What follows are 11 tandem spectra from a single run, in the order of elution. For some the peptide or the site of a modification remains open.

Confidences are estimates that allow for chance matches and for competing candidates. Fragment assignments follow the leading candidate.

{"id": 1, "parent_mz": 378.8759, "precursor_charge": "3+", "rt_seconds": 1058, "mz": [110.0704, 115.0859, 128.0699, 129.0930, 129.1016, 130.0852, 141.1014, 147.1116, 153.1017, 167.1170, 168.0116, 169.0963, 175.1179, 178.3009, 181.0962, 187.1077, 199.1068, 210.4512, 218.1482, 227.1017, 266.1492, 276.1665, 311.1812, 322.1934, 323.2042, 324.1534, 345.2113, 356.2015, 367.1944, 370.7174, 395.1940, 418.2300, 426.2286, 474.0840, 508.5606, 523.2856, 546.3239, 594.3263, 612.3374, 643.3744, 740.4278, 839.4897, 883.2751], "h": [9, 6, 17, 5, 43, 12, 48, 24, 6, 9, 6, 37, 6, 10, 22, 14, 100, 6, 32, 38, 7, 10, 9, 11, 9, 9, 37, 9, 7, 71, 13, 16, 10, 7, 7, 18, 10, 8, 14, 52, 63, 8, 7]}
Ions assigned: 199.1068 is a2, 370.7174 is y7 2+, 740.4278 is y7, 643.3744 is y6, 141.1014 is int(AP-CO), 129.1016 is y1-H2O, 227.1017 is b2, 169.0963 is int(AP), 218.1482 is y2, 147.1116 is y1, 523.2856 is int(PPKAE), 128.0699 is a1, 418.2300 is y4, 395.1940 is b4, 130.0852 is y1-NH3, 322.1934 is y6 2+, 546.3239 is y5, 324.1534 is b3, 323.2042 is int(PPK), 594.3263 is int(PPKAEA), 367.1944 is a4, 266.1492 is int(PAP)
What it could be:
* (+26.02)-EAPAPPKAEAK (confidence 85%)

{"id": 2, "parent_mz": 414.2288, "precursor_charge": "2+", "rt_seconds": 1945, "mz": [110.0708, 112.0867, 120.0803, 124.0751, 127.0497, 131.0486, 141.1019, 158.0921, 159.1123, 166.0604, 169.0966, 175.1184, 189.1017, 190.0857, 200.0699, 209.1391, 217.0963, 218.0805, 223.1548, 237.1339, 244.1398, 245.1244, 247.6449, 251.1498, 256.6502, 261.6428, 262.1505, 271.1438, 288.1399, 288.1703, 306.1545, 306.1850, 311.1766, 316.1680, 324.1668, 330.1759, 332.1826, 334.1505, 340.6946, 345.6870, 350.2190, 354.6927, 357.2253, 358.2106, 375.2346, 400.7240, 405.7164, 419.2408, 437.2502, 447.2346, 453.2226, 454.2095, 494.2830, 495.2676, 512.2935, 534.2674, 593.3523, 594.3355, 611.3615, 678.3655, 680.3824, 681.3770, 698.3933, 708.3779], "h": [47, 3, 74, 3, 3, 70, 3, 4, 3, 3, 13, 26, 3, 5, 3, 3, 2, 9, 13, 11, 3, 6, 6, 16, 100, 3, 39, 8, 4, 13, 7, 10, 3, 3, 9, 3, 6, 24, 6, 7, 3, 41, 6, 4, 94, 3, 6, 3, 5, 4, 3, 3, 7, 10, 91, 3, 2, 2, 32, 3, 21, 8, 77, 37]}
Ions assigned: 256.6502 is y4 2+, 375.2346 is y3, 512.2935 is y4, 120.0803 is Imm-F, 110.0708 is Imm-H, 262.1505 is y2, 611.3615 is y5, 175.1184 is y1, 251.1498 is int(HL), 288.1703 is a3, 223.1548 is int(HL-CO), 237.1339 is int(VH), 495.2676 is y4-NH3, 306.1850 is y5 2+, 494.2830 is y4-H2O, 245.1244 is y2-NH3, 247.6449 is y4-H2O 2+, 405.7164 is parent-NH3 2+, 357.2253 is y3-H2O, 437.2502 is int(VHLS), 158.0921 is y1-NH3, 358.2106 is y3-NH3, 453.2226 is b4, 350.2190 is int(VHL), 244.1398 is y2-H2O, 209.1391 is int(VH-CO), 112.0867 is Imm-R-NH3, 189.1017 is a2, 316.1680 is b3, 217.0963 is b2, 593.3523 is y5-H2O, 594.3355 is y5-NH3
What it could be:
* S(-18.01)FVHLSR (confidence 75%)

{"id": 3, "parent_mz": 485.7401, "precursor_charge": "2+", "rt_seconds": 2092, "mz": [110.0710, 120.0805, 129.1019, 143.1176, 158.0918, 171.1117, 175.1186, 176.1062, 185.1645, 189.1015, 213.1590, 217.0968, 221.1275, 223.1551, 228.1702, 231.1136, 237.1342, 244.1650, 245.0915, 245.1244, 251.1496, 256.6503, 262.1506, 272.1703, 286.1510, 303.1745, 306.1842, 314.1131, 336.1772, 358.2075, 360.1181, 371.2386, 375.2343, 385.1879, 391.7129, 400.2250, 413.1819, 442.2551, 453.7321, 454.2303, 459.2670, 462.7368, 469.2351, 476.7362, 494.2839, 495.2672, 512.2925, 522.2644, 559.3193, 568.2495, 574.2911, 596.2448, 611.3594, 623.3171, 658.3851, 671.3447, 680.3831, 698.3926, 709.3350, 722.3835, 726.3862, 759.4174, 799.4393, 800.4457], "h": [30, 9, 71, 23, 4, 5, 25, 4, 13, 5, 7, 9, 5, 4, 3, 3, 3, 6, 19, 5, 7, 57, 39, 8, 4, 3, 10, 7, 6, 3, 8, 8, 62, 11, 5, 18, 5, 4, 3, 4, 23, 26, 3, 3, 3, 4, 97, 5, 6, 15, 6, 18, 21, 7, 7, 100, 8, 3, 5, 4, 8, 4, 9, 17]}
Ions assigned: 512.2925 is y4, 375.2343 is y3, 256.6503 is y4 2+, 262.1506 is y2, 110.0710 is Imm-H, 175.1186 is y1, 611.3594 is y5, 596.2448 is b5, 568.2495 is a5, 306.1842 is y5 2+, 360.1181 is b3, 251.1496 is int(HI), 245.1244 is y2-NH3, 709.3350 is b6, 158.0918 is y1-NH3, 223.1551 is int(HI-CO), 495.2672 is y4-NH3, 237.1342 is int(VH), 476.7362 is parent-H2O 2+, 494.2839 is y4-H2O, 358.2075 is y3-NH3
What it could be:
* (+42.01)-EMGVHISR (confidence 90%)

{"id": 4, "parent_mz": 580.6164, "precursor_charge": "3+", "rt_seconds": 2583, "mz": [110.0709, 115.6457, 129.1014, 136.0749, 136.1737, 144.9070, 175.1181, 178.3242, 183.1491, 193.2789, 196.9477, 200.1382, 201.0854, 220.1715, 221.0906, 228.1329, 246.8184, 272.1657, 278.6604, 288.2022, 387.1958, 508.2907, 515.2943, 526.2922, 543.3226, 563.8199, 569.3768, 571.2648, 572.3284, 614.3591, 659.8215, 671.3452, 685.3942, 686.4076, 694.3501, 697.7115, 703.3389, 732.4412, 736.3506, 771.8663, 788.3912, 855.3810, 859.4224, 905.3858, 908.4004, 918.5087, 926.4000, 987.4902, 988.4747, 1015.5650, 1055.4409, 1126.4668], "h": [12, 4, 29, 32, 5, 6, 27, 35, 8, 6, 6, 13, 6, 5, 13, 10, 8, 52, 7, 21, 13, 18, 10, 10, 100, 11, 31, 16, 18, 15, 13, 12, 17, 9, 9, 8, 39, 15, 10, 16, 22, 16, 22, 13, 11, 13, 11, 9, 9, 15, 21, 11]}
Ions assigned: 543.3226 is y5, 272.1657 is y5 2+, 175.1181 is y1, 1055.4409 is b10, 288.2022 is y2, 685.3942 is y7, 614.3591 is y6, 110.0709 is Imm-H, 926.4000 is b9, 526.2922 is y5-NH3
What it could be:
* (+42.01)-AMIGHTDSAEAAPGTIR (confidence 35%)

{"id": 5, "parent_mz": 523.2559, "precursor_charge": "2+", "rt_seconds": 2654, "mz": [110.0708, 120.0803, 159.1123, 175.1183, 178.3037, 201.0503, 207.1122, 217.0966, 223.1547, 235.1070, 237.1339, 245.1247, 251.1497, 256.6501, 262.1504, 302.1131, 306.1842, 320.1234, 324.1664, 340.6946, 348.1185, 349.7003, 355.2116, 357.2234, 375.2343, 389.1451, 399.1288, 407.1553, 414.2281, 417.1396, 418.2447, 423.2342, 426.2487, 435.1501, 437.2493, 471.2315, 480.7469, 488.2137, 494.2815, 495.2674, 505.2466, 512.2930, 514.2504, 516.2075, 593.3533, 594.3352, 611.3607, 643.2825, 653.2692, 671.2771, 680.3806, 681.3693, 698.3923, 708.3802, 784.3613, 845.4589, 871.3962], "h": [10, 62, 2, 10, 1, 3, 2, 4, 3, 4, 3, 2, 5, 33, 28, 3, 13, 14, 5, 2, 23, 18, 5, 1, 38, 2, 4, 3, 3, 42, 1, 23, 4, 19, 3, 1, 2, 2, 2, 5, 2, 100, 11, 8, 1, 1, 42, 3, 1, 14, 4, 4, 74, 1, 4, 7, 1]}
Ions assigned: 512.2930 is y4, 698.3923 is y6, 120.0803 is Imm-F, 417.1396 is b4-H2O, 611.3607 is y5, 375.2343 is y3, 256.6501 is y4 2+, 262.1504 is y2, 348.1185 is b3, 423.2342 is y7 2+, 435.1501 is b4, 349.7003 is y6 2+, 671.2771 is b6, 320.1234 is a3, 306.1842 is y5 2+, 514.2504 is parent-H2O 2+, 110.0708 is Imm-H, 175.1183 is y1, 516.2075 is b5-H2O, 845.4589 is y7, 495.2674 is y4-NH3, 324.1664 is int(SVH), 251.1497 is int(HI), 680.3806 is y6-H2O, 235.1070 is int(FS), 784.3613 is b7, 217.0966 is int(FS-H2O), 681.3693 is y6-NH3, 223.1547 is int(HI-CO), 414.2281 is y7-H2O 2+, 407.1553 is a4, 643.2825 is a6, 201.0503 is b2, 437.2493 is int(SVHI), 237.1339 is int(VH), 480.7469 is y8 2+, 245.1247 is y2-NH3, 207.1122 is int(FS-CO), 494.2815 is y4-H2O, 340.6946 is y6-H2O 2+, 471.2315 is int(FSVH), 653.2692 is b6-H2O, 594.3352 is y5-NH3, 871.3962 is b8, 357.2234 is y3-H2O, 593.3533 is y5-H2O
What it could be:
* (+27.99)-GDFSVHISR (confidence 90%)

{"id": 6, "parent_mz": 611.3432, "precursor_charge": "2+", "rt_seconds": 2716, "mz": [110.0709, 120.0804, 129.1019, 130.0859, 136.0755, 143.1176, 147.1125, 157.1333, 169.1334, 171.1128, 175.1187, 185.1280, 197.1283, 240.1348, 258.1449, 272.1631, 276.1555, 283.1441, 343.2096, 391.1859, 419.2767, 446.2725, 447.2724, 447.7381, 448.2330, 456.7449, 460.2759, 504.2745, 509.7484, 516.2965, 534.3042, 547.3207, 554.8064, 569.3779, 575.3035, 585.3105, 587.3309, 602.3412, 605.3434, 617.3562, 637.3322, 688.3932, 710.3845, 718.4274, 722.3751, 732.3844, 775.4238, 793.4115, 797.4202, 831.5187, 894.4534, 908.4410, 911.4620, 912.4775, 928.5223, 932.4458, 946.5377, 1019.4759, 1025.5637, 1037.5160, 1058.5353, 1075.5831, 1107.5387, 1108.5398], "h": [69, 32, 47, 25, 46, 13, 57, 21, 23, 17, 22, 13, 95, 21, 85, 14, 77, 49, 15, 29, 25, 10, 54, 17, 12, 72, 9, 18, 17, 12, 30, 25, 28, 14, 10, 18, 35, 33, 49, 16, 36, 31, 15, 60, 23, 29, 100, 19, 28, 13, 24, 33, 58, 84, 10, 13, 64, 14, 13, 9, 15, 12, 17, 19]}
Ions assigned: 775.4238 is y7, 197.1283 is b2, 258.1449 is y2-H2O, 912.4775 is y8, 276.1555 is y2, 456.7449 is y8 2+, 110.0709 is Imm-H, 946.5377 is b9, 718.4274 is b7, 147.1125 is y1, 447.2724 is b4, 605.3434 is b6, 129.1019 is y1-H2O, 587.3309 is b6-H2O, 602.3412 is parent-H2O 2+, 688.3932 is y6, 534.3042 is b5, 391.1859 is y3, 419.2767 is a4, 130.0859 is y1-NH3, 894.4534 is y8-H2O, 169.1334 is a2, 157.1333 is int(AL-CO), 504.2745 is y4, 171.1128 is int(GI), 447.7381 is y8-H2O 2+, 617.3562 is y5, 272.1631 is int(SAL), 185.1280 is int(AL), 143.1176 is int(GI-CO), 1025.5637 is y9, 831.5187 is b8, 448.2330 is y8-NH3 2+, 516.2965 is b5-H2O, 1075.5831 is b10, 928.5223 is b9-H2O
What it could be:
* (+26.02)-LGIHSALLDEK (confidence 80%)

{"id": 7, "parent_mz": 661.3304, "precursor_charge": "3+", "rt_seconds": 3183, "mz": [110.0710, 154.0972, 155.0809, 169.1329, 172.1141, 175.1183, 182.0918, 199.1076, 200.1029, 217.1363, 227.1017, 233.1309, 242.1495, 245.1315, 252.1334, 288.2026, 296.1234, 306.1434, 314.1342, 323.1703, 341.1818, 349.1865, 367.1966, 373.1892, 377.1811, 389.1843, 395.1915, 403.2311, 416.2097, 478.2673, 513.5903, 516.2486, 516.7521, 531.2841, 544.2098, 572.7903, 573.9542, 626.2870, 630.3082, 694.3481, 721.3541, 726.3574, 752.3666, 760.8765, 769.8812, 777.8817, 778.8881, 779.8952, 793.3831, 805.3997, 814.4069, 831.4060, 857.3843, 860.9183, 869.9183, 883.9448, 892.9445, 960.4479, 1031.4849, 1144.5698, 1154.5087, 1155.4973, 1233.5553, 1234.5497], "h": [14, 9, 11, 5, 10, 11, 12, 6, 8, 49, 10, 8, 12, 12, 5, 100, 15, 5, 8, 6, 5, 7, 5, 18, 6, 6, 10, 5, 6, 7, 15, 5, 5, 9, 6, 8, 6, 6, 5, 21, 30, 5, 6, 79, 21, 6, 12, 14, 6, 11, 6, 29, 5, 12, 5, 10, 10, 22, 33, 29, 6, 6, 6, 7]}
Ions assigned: 288.2026 is y2, 760.8765 is y13-H2O 2+, 217.1363 is a2, 1031.4849 is y8, 721.3541 is y12 2+, 831.4060 is y6, 1144.5698 is y9, 960.4479 is y7, 694.3481 is y5, 769.8812 is y13 2+, 373.1892 is b3, 296.1234 is int(PES(-18.01)), 110.0710 is Imm-H, 860.9183 is y15-NH3 2+, 242.1495 is int(LQ), 245.1315 is b2, 175.1183 is y1, 805.3997 is y14 2+, 227.1017 is int(PE), 395.1915 is int(PES(-18.01)V), 531.2841 is y4, 572.7903 is y9 2+, 200.1029 is int(QA), 416.2097 is y6 2+, 544.2098 is int(HYQD), 199.1076 is int(PE-CO), 726.3574 is b13 2+, 516.7521 is y8 2+ 13C, 403.2311 is y3, 516.2486 is y8 2+
What it could be:
* MLQAPES(-18.01)VLAEHYQDLR (confidence 55%)
* MLQAPE(-18.01)SVLAEHYQDLR (confidence 30%)
The doubt is over which residue is modified.

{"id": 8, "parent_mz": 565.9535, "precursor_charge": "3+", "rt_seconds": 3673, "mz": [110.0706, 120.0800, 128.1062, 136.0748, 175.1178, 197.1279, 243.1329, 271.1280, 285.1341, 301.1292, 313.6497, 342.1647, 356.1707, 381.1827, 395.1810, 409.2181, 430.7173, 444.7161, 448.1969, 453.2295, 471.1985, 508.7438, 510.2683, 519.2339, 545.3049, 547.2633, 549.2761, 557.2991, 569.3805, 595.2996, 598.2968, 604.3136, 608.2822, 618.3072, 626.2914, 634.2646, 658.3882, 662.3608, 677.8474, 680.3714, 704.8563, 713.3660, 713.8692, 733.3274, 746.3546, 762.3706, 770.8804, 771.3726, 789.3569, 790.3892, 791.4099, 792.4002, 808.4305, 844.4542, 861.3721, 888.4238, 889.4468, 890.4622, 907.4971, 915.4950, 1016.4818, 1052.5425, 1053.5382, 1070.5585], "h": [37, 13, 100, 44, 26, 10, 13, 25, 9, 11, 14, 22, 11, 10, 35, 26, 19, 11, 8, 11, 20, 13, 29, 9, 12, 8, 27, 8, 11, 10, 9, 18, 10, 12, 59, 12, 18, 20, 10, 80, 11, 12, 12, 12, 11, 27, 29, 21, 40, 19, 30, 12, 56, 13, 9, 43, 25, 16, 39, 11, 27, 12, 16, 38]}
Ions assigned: 128.1062 is a1, 680.3714 is y6, 626.2914 is b5, 808.4305 is y7, 136.0748 is Imm-Y, 888.4238 is b7, 789.3569 is b6, 907.4971 is y8, 1070.5585 is y9, 110.0706 is Imm-H, 395.1810 is b6 2+, 791.4099 is y7-NH3, 510.2683 is y4, 770.8804 is y13 2+, 1016.4818 is b8, 762.3706 is y13-NH3 2+, 549.2761 is y5-H2O, 409.2181 is y3, 175.1178 is y1, 271.1280 is b2, 342.1647 is b3, 471.1985 is int(DAFH), 662.3608 is y6-H2O, 604.3136 is y10 2+, 1053.5382 is y9-NH3, 313.6497 is b5 2+, 120.0800 is Imm-F, 508.7438 is b8 2+, 243.1329 is a2, 713.8692 is y12 2+ 13C, 1052.5425 is y9-H2O, 713.3660 is y12 2+, 356.1707 is int(AFH), 301.1292 is int(HY), 444.7161 is b7 2+, 704.8563 is y12-NH3 2+, 608.2822 is b5-H2O, 677.8474 is y11 2+, 285.1341 is int(FH), 519.2339 is int(AFHY), 598.2968 is a5, 448.1969 is int(FHY), 547.2633 is int(FHYV)
What it could be:
* (+42.01)-IDAFHYVQLGTAYR (confidence 85%)

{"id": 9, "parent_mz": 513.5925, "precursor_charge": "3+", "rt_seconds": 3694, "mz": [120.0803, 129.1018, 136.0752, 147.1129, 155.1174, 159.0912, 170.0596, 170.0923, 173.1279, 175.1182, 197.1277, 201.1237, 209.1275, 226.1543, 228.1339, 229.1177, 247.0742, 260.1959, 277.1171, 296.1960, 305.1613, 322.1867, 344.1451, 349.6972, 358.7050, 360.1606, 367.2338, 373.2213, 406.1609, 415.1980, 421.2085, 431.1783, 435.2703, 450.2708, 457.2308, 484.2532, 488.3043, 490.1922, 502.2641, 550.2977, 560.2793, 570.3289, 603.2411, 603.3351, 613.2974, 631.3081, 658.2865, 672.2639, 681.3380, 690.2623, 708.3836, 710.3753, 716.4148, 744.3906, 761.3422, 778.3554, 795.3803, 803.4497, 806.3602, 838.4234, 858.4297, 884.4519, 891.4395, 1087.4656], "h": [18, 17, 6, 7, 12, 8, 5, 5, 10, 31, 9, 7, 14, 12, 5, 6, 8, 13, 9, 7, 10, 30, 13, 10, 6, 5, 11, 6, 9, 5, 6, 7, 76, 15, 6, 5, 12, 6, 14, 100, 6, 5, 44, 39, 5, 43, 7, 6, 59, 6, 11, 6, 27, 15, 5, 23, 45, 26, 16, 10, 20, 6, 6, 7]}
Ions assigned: 550.2977 is y4, 435.2703 is y3, 681.3380 is y5, 795.3803 is y6, 631.3081 is b5, 175.1182 is y1, 322.1867 is y2, 778.3554 is y6-NH3, 858.4297 is b7, 120.0803 is Imm-F, 744.3906 is b6, 209.1275 is b2-NH3, 502.2641 is b4, 226.1543 is b2, 305.1613 is y2-NH3, 406.1609 is int(FEE), 277.1171 is int(FE), 247.0742 is int(MD), 201.1237 is int(DL-CO), 1087.4656 is b9-NH3, 891.4395 is y7-NH3, 373.2213 is b3, 229.1177 is int(DL), 421.2085 is b7-NH3 2+, 228.1339 is int(LN), 613.2974 is b5-H2O, 484.2532 is b4-H2O, 360.1606 is int(MDL)
What it could be:
* (+26.02)-AKFEELNMDLFR (confidence 90%)

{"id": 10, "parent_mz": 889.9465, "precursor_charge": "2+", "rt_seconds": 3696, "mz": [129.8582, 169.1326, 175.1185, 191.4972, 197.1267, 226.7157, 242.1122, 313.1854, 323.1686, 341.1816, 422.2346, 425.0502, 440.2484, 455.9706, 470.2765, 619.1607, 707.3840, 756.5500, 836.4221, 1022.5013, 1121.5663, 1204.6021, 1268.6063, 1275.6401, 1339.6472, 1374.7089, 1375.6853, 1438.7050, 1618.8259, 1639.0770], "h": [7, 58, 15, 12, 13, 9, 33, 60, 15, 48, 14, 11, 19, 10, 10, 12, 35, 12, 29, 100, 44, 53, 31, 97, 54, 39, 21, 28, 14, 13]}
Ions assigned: 1022.5013 is y8, 1275.6401 is y11-CH4SO, 313.1854 is a4, 169.1326 is int(PV-CO), 1339.6472 is y11, 1204.6021 is y10-CH4SO, 341.1816 is b4, 1121.5663 is y9, 1374.7089 is y12-CH4SO, 707.3840 is y6, 242.1122 is b3, 1268.6063 is y10, 836.4221 is y7, 1438.7050 is y12, 440.2484 is b5, 175.1185 is y1, 323.1686 is b4-H2O, 422.2346 is b5-H2O, 197.1267 is int(PV), 470.2765 is y4-NH3
What it could be:
* SGPVVAM(+15.99)VWEGYNVVR (confidence 99%)

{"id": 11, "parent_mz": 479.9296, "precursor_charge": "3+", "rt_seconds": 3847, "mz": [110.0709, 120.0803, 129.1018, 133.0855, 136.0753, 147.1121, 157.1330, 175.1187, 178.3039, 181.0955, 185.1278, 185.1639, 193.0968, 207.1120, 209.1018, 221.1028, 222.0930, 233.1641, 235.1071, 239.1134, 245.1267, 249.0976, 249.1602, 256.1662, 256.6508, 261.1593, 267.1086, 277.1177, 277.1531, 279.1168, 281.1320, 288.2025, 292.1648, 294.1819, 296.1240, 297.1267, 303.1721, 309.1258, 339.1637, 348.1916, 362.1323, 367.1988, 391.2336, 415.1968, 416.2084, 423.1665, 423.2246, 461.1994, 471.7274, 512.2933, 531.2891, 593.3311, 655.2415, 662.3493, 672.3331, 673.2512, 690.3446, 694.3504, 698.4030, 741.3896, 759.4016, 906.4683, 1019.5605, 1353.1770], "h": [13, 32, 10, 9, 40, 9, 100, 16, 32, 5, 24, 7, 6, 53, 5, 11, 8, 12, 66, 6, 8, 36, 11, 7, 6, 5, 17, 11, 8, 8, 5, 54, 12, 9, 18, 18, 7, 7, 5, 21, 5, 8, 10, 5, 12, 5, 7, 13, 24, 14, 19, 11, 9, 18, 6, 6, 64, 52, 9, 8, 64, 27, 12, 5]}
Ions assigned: 157.1330 is a2, 759.4016 is y7, 136.0753 is Imm-Y, 120.0803 is Imm-F, 906.4683 is y8, 185.1278 is b2, 348.1916 is int(IAY), 662.3493 is y6, 1019.5605 is y9, 593.3311 is y5, 129.1018 is y1-H2O, 147.1121 is y1, 741.3896 is y7-H2O, 423.2246 is y3, 256.1662 is b3
What it could be:
* AIAYLFPS(-18.01)GLFEK (confidence 90%)

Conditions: The material is from Homo sapiens. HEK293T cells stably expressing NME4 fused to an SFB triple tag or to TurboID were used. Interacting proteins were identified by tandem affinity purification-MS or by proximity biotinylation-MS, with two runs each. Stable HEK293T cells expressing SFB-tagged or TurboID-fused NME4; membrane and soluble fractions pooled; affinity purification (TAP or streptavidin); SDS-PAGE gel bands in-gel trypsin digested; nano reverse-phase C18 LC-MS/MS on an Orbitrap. The proteins were cleaved with trypsin. These are HCD spectra acquired on Q Exactive HF.